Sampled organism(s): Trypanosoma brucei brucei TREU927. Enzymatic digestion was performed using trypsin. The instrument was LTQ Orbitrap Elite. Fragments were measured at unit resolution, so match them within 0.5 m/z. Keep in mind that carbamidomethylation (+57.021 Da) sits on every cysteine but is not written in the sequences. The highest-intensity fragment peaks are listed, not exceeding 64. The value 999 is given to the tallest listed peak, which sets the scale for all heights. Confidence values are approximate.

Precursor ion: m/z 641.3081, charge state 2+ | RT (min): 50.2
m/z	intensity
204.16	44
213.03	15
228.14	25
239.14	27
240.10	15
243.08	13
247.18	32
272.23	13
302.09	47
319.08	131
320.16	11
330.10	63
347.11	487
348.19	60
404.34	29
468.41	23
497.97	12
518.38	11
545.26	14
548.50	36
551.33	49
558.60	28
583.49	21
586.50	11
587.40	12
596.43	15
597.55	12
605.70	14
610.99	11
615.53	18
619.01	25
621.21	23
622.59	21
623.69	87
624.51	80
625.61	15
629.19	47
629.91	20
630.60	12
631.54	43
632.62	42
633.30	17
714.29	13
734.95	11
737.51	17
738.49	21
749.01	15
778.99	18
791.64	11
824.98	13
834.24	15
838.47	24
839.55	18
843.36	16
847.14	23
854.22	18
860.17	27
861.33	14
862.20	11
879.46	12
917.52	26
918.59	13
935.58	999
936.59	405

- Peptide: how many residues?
  The peptide has 10 residues.

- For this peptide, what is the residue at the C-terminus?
  Lysine, i.e. K.

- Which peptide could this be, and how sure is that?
  * WCPTWFGTVK | 0.99

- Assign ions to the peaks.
  404.34 is y4, 551.33 is y5, 838.47 is y7, 935.58 is y8, 548.50 is y9^2, 228.14 is y2-H2O, 319.08 is a2, 347.11 is b2 or y3, 936.59 is y8 13C

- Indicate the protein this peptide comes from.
  Uncharacterized protein (Tb10.70.3790, Q38BN8), residues 378 to 387.

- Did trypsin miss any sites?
  Missed cleavages: none.